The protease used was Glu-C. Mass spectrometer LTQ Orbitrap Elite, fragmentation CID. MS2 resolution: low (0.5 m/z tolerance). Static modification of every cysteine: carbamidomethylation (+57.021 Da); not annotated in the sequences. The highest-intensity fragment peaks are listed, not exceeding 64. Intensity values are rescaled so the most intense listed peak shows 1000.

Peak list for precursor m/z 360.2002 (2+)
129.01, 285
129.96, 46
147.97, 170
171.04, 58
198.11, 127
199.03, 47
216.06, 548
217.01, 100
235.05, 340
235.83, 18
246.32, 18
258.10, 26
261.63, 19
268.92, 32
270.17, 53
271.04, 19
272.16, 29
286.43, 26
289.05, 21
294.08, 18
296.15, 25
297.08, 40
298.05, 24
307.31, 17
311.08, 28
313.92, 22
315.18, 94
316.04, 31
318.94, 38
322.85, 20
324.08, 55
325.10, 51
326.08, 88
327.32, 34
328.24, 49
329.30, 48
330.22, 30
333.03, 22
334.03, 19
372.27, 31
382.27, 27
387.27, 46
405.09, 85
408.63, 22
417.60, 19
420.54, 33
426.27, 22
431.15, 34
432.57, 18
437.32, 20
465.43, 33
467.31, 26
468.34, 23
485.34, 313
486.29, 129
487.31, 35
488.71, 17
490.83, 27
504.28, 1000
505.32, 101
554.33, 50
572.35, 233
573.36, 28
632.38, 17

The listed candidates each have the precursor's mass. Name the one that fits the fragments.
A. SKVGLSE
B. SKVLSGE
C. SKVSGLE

A; SKVGLSE. b and y ions matched in the spectrum: 11 for A, 9 for B and 9 for C.

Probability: 0.99
Assignments:
- y(1), 147.97
- b(2)-H2O, 198.11
- b(2), 216.06
- y(2), 235.05
- b(3)-H2O, 297.08
- b(3), 315.18
- b(4), 372.27
- y(4), 405.09
- b(5)-H2O, 467.31
- b(5), 485.34
- b(5) iso1, 486.29
- y(5), 504.28
- y(5) iso1, 505.32
- b(6)-H2O, 554.33
- b(6), 572.35
- b(6) iso1, 573.36